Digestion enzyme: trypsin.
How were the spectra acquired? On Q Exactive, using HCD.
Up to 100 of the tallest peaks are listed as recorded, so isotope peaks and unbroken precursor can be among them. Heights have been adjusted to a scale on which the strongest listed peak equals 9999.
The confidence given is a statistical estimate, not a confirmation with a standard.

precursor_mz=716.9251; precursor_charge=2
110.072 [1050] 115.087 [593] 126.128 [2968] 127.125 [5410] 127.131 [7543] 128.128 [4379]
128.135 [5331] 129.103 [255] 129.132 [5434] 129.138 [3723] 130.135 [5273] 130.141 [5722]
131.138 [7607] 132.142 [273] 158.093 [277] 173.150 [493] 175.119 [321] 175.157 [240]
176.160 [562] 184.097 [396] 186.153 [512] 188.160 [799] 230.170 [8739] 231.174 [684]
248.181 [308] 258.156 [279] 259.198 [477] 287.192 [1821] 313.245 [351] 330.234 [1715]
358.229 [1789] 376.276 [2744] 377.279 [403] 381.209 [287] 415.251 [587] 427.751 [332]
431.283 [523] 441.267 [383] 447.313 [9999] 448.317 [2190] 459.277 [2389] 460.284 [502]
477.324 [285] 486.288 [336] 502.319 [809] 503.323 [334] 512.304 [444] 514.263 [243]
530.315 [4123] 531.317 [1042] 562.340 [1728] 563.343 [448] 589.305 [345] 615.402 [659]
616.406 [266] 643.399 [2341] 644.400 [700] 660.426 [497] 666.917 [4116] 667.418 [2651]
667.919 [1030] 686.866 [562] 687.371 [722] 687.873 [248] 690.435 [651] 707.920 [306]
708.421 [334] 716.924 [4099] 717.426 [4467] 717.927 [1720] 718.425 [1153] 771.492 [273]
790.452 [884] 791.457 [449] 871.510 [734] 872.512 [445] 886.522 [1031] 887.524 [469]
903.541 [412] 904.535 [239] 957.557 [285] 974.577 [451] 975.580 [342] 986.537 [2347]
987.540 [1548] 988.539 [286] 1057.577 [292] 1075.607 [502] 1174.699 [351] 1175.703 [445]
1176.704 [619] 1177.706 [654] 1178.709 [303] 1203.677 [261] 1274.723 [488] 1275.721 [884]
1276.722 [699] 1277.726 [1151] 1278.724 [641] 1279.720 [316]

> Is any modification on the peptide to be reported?
Yes, namely a TMT 6/10/11-plex tag on the N-terminus, succinylation on K6 and a TMT 6/10/11-plex tag on K9.

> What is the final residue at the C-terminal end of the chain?
Lysine [K].

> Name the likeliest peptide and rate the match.
[TMT6plex]-GATAIK[Succinyl]DAK[TMT6plex]
Conf.: strong

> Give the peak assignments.
m/z 447.313: y2
m/z 230.170: tag ion
m/z 131.138: reporter ion
m/z 127.131: reporter ion
m/z 130.141: reporter ion
m/z 129.132: reporter ion
m/z 127.125: reporter ion
m/z 128.135: reporter ion
m/z 130.135: reporter ion
m/z 717.426: parent^2 iso1
m/z 128.128: reporter ion
m/z 530.315: b4
m/z 716.924: parent^2
m/z 129.138: reporter ion
m/z 126.128: reporter ion
m/z 376.276: y1
m/z 459.277: b3
m/z 986.537: b7
m/z 643.399: b5
m/z 448.317: y2 iso1
m/z 287.192: b1
m/z 358.229: b2
m/z 562.340: y3
m/z 717.927: parent^2 iso2
m/z 330.234: a2
m/z 987.540: b7 iso1
m/z 718.425: parent^2 iso3
m/z 531.317: b4 iso1
m/z 790.452: y4
m/z 502.319: a4
m/z 871.510: b6
m/z 644.400: b5 iso1
m/z 231.174: tag ion iso1
m/z 615.402: a5
m/z 431.283: a3
m/z 460.284: b3 iso1
m/z 259.198: a1
m/z 974.577: y6
m/z 791.457: y4 iso1
m/z 563.343: y3 iso1
m/z 872.512: b6 iso1
m/z 512.304: b4-18
m/z 903.541: y5
m/z 377.279: y1 iso1
m/z 441.267: b3-18
m/z 975.580: y6 iso1
m/z 503.323: a4 iso1
m/z 708.421: parent-18^2 iso1
m/z 707.920: parent-18^2
m/z 1057.577: b8
m/z 988.539: b7 iso2
m/z 132.142: reporter ion iso1
m/z 616.406: a5 iso1

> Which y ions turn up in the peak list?
y1, y2, y3, y4, y5 and y6.

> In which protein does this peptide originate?
Phosphoglycerate mutase 2 (Pgam2, O70250), residues 41 to 49.